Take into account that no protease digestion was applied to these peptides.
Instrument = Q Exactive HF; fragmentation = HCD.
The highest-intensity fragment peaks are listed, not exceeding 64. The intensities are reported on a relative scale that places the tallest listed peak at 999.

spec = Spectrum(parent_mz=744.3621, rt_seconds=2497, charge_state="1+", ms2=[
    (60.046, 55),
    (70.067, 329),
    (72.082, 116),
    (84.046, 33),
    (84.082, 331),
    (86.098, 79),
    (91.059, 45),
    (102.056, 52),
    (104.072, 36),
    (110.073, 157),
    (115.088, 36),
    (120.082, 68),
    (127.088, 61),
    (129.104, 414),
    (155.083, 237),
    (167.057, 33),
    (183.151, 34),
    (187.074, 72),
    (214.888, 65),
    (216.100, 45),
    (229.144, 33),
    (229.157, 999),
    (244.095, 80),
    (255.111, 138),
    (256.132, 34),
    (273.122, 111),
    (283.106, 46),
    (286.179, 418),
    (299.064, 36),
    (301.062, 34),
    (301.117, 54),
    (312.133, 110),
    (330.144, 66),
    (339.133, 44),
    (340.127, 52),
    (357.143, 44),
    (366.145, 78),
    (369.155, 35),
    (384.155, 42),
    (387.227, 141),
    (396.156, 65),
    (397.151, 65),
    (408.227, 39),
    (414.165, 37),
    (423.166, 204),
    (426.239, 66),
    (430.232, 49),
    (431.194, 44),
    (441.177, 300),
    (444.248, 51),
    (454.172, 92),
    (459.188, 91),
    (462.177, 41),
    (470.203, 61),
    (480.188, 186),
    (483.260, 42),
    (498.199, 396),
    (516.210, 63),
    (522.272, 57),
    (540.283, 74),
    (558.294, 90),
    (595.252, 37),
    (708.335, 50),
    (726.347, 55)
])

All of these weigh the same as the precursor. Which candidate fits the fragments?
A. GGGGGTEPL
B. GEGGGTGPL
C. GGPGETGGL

B

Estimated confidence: firm
Peak assignments: 70.067 = imm. P, 84.046 = imm. E-H2O, 86.098 = imm. L/I, 102.056 = imm. E, 127.088 = internal-GP-CO, 155.083 = internal-GP, 187.074 = b2, 216.100 = a3, 229.157 = y2, 244.095 = b3, 256.132 = internal-TGP, 273.122 = a4, 283.106 = b4-H2O, 286.179 = y3, 301.117 = b4, 340.127 = b5-H2O, 387.227 = y4, 426.239 = y5-H2O, 431.194 = a6, 441.177 = b6-H2O, 444.248 = y5, 459.188 = b6, 483.260 = y6-H2O, 498.199 = b7-H2O, 516.210 = b7, 540.283 = y7-H2O, 558.294 = y7, 595.252 = b8-H2O, 726.347 = precursor-H2O